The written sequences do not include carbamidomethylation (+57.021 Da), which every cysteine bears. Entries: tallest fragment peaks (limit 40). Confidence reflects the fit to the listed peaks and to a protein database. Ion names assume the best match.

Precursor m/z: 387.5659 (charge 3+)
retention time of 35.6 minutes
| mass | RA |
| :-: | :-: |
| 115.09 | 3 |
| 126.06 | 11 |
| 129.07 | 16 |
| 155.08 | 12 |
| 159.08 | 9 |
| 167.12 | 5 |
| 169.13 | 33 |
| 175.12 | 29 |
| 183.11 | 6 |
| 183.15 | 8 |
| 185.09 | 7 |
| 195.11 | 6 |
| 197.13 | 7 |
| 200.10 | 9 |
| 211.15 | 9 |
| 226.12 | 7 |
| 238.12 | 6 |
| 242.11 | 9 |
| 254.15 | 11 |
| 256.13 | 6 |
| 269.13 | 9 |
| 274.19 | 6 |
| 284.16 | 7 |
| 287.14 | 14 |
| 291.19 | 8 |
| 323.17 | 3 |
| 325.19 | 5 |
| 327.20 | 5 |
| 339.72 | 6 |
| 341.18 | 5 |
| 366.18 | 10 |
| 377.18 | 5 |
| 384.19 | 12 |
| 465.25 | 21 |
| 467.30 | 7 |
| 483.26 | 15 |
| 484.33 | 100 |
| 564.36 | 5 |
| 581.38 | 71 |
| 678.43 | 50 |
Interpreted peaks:
175.12 y1 +R
274.19 y2 +V
484.33 y4 +PL
581.38 y5 +P
291.19 y5++
678.43 y6 +P
339.72 y6++
129.07 b2 +GA
200.10 b3 +A
287.14 b4 +S
384.19 b5 +P
483.26 b6 +V
467.30 y4-NH3
564.36 y5-NH3
269.13 b4-H2O
366.18 b5-H2O
465.25 b6-H2O
159.08 int AS
167.12 int PP-CO
169.13 int PV-CO
183.15 int PL-CO
185.09 int SP
195.11 int PP
197.13 int PV
211.15 int PL
238.12 int ASP-H2O
256.13 int ASP
284.16 int SPV
Plausible peptides:
  GAASPVPPPLVR | very strong
PTMs: none
Chemical formula: C53H89N15O14
Calculated mass: 1159.6713 Da
Precursor mass error: +3.9 ppm
Share of listed intensity explained: 85%
Species: Homo sapiens
Residues the ladder does not order: G1-A2, P9-L10

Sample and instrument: Derived from Homo sapiens. Enzymatic digestion was performed using trypsin. Fragment ions were generated by HCD.